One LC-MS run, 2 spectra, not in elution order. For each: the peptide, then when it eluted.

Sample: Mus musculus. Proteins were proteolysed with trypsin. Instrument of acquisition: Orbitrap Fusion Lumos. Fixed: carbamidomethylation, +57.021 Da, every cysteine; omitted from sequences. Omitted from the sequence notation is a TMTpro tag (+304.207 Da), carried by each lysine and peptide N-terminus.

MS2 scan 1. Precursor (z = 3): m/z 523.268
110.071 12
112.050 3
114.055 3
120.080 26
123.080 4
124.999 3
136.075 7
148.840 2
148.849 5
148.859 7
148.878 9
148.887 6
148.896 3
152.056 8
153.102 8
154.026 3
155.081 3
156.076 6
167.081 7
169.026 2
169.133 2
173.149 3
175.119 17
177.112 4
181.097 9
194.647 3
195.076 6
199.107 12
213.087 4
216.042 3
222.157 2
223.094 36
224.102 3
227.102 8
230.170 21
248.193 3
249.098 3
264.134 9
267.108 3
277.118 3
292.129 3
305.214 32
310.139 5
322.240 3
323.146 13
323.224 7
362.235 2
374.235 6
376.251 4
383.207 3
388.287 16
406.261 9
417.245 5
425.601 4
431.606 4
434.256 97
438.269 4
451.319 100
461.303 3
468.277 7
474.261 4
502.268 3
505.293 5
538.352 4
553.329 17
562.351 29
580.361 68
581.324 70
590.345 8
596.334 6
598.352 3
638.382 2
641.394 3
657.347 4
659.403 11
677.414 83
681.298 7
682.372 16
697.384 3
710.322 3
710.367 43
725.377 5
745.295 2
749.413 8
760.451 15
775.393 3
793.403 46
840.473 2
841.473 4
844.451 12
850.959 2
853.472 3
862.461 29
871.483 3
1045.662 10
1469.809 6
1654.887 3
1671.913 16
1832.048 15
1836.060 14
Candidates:
1) EFET[Phospho]PEK [almost certain]
Peak labels: {"immonium F": 120.080, "internal PE-CO": 199.107, "internal PE": 227.102, "internal FE": 277.118, "cleaved tag": 305.214, "a1": 406.261, "b1": 434.256, "y1": 451.319, "a2": 553.329, "y2-H2O": 562.351, "y2": 580.361, "b2": 581.324, "y3-H2O": 659.403, "y3": 677.414, "a3": 682.372, "b3": 710.367, "y4-H3PO4": 760.451, "b4-H3PO4": 793.403}
Eluted at 65.0 min

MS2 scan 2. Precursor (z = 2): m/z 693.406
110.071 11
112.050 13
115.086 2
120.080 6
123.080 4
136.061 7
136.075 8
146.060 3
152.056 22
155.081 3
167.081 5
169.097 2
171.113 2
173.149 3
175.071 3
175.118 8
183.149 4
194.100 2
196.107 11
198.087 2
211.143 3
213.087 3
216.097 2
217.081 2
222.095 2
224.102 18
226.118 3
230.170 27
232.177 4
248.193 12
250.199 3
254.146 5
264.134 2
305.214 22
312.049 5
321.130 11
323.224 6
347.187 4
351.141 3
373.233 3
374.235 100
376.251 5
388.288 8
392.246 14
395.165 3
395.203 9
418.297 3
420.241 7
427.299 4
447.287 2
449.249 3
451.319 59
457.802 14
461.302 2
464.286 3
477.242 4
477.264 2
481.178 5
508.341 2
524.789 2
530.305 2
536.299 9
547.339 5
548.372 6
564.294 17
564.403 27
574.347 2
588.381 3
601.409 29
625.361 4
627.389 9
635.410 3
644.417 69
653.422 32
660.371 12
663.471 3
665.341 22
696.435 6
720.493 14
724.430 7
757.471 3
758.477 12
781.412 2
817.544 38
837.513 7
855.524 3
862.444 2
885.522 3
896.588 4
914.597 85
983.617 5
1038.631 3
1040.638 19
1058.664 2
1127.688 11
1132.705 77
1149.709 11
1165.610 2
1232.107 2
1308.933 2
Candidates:
1) S[Phospho]PPGVLK [almost certain]
Peak labels: {"cleaved tag": 305.214, "y1": 451.319, "y6++": 457.802, "internal PPGVL": 464.286, "y2": 564.403, "b4-H3PO4": 625.361, "p-H3PO4++": 644.417, "y3": 663.471, "y4": 720.493, "b5-H3PO4": 724.430, "y5": 817.544, "b6-H3PO4": 837.513, "y6": 914.597}
Eluted at 74.4 min